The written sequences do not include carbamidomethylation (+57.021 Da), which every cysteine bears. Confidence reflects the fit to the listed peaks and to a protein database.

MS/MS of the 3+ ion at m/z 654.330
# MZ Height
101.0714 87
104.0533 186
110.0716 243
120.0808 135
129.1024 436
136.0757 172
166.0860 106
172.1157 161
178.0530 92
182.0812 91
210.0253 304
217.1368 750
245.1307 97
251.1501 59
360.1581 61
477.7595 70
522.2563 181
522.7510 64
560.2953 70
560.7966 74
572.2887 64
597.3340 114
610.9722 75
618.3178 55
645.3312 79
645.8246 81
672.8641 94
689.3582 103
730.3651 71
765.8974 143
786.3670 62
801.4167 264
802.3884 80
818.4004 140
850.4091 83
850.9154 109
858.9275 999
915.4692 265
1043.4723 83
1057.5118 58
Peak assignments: 104.0533: imm M | 217.1368: a2 | 245.1307: b2 | 360.1581: b3 | 572.2887: b10++ | 618.3178: y5 | 672.8641: y11++ | 689.3582: y6 | 730.3651: y12++ | 765.8974: y13++ | 801.4167: y14++ | 818.4004: y7 | 850.4091: y15-NH3++ | 850.9154: b15++ | 858.9275: y15++ | 915.4692: y16++
Sequence: MIDAADREKIEASRNEL
Probability correct: 99%
Other candidates: none close
Mods: none | Calculated mass: 1959.9684 Da | Organism: Homo sapiens | Order taken from the database: R7-I10, S13-N15, E16-L17

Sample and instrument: Organism(s): Homo sapiens. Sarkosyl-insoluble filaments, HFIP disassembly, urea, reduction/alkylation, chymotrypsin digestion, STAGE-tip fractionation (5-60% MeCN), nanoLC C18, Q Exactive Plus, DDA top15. Experimental condition: material: prefrontal cortex, sarkosyl-insoluble filament extract; clinical group: FTLD-TDP type C; extract: sarkosyl-insoluble, chymotrypsin digest; fraction: 3. Peptides were produced with chymotrypsin as the protease. Measured on Q Exactive Plus (HCD).